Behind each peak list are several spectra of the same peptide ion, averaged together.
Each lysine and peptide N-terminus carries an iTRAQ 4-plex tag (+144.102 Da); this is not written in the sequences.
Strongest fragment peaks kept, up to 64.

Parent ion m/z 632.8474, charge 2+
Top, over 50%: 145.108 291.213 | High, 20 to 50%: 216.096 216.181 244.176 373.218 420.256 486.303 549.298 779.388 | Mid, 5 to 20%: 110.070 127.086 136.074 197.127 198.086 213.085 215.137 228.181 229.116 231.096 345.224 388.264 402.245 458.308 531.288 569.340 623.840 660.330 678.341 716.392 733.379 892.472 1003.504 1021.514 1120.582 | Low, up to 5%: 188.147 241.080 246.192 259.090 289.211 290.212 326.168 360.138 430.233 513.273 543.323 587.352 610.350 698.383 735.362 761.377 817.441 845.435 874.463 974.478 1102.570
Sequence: VELTEEEK - 0.99
Molecular formula: C49[13C]6H93N11[15N]2O20; Calculated mass: 1263.6802 Da; Intensity explained: 78%; Cleavages seen: 7 of 7
Identified fragments: 145.11: tag ion, 197.13: internal LT-H2O, 213.09: internal TE-H2O, 215.14: internal LT, 216.18: a1, 231.10: internal TE, 241.08: internal EE-H2O, 244.18: b1, 259.09: internal EE, 291.21: y1, 345.22: a2, 360.14: internal TEE, 373.22: b2, 402.25: y2-H2O, 420.26: y2, 458.31: a3, 486.30: b3, 531.29: y3-H2O, 549.30: y3, 569.34: b4-H2O, 587.35: b4, 623.84: precursor-H2O++, 660.33: y4-H2O, 678.34: y4, 698.38: b5-H2O, 716.39: b5, 761.38: y5-H2O, 779.39: y5, 817.44: a6, 845.44: b6, 874.46: y6-H2O, 892.47: y6, 974.48: b7, 1003.50: y7-H2O, 1021.51: y7

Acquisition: The material is from Plasmodium falciparum. Note that fragmentation was by HCD.